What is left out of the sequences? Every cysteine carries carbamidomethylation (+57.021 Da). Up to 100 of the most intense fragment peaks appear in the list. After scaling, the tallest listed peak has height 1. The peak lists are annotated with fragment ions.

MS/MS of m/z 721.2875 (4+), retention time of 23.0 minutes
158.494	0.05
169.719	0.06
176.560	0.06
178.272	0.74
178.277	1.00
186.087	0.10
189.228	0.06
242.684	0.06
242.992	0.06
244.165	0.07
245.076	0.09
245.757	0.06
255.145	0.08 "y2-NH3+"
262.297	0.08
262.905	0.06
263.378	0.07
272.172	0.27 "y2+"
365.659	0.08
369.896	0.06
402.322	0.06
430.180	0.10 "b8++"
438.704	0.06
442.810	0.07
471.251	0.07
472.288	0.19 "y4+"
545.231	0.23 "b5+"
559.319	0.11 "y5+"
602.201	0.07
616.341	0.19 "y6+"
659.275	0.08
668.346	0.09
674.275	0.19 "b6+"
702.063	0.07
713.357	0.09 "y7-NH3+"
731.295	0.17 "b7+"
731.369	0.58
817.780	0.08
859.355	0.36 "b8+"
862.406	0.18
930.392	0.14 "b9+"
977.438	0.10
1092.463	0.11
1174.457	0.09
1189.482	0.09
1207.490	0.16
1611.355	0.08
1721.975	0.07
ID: RSEGDEGQADDDEQQDDDM(ox)NGSSLPR, probability 90%
PTMs: oxidation on M19; Precursor error: +1.1 ppm; Cleavages seen: 9 of 25; Precursor neutral mass: 2881.121 Da; Residues whose order the peaks leave open: R1-D5, D10-N20, S23-L24, P25-R26

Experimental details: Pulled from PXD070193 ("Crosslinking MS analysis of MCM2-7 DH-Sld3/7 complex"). Organism(s): Saccharomyces cerevisiae. Recorded for this sample: run type: fraction series; material: purified MCM2-7 double hexamer-Sld3/Sld7 protein complex; treatment: BS3 crosslinking; dose: 5 mM BS3; extract: tryptic peptides, size exclusion enriched crosslinked peptides; fraction: SEC fraction 8. For digestion, trypsin was used. Instrument: Orbitrap Fusion Lumos.